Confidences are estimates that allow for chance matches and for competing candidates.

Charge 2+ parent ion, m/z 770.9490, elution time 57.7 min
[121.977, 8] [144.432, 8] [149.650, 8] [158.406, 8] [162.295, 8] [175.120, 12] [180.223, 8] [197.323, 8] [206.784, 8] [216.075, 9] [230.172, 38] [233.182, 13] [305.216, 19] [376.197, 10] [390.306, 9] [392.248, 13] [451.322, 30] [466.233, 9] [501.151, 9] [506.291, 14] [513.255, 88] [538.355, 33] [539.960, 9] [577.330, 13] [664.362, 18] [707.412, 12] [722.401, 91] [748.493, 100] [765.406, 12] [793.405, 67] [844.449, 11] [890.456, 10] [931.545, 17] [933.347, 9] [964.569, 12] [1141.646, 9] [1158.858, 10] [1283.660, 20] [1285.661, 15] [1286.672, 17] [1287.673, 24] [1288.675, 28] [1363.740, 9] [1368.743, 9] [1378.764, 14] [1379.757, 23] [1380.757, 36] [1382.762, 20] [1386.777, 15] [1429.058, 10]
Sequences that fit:
1. (tmtpro)-SNASEPLSK(tmtpro) (0.99)
Mods: a TMTpro tag on the N-terminus and a TMTpro tag on K9; Calculated monoisotopic mass: 1539.8754 Da; Precursor mass error: +5.2 ppm; Explained intensity: 34%; Protein's organism: Mus musculus; Neutral mass: 1539.883 Da; Stretches of unproven order: none
Assigned peaks:
| m/z | ion |
|---|---|
| 451.322 | y_1 |
| 538.355 | y_2 |
| 748.493 | y_4 |
| 964.569 | y_6 |
| 392.248 | b_1 |
| 506.291 | b_2 |
| 577.330 | b_3 |
| 664.362 | b_4 |
| 793.405 | b_5 |
| 890.456 | b_6 |
| 765.406 | a_5 |
| 305.216 | whole tag |

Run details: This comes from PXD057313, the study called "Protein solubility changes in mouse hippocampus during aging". Sample origin: Mus musculus. Sample details: run type: fraction series; material: hippocampus; fraction: 40. Proteolysis: trypsin. For these measurements the instrument was Orbitrap Exploris 480 and fragmentation was done by HCD.